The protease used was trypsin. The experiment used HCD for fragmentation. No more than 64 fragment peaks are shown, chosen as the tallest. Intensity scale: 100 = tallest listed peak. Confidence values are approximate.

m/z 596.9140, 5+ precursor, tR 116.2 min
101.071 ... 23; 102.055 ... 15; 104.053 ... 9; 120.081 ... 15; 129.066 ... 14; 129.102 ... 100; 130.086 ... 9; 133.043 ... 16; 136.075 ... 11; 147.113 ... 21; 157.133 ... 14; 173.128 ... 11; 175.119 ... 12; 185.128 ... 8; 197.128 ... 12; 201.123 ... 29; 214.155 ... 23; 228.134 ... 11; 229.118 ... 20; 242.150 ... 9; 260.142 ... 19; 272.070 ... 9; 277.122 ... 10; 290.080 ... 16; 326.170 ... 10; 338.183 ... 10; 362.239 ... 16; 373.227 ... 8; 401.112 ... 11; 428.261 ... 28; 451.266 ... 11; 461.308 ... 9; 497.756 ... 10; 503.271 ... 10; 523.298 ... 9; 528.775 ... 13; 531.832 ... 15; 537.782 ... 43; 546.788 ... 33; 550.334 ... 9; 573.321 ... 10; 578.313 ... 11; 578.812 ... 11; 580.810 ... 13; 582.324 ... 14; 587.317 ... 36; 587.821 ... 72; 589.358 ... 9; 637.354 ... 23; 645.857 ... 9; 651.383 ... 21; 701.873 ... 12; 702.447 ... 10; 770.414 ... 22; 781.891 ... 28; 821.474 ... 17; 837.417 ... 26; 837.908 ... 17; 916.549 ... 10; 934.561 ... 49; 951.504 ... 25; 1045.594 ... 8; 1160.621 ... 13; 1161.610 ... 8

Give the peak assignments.
| m/z | ion |
|---|---|
| 147.11 | y1 |
| 362.24 | y3 |
| 461.31 | y4 |
| 197.13 | y5^3+ |
| 702.45 | y6 |
| 916.55 | y8 |
| 1045.59 | y9 |
| 523.30 | y9^2+ |
| 1160.62 | y10 |
| 580.81 | y10^2+ |
| 637.35 | y11^2+ |
| 701.87 | y12^2+ |
| 781.89 | y13^2+ |
| 229.12 | b2 |
| 503.27 | b9^2+ |
| 546.79 | b10^2+ |
| 645.86 | b12^2+ |
| 129.10 | y1-H2O |
| 130.09 | y1-NH3 |
| 537.78 | b10-H2O^2+ |
| 587.32 | b11-H2O^2+ |
| 102.06 | a1 |
| 201.12 | a2 |
| 101.07 | imm. Q |
| 133.04 | imm. C(cam) |

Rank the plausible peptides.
{"EVVKHPSVESVVQC[Carbamidomethyl]EIDEDVIQVSKK": "99%"}

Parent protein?
Spermidine synthase (SRM, P19623), residues 110 to 135.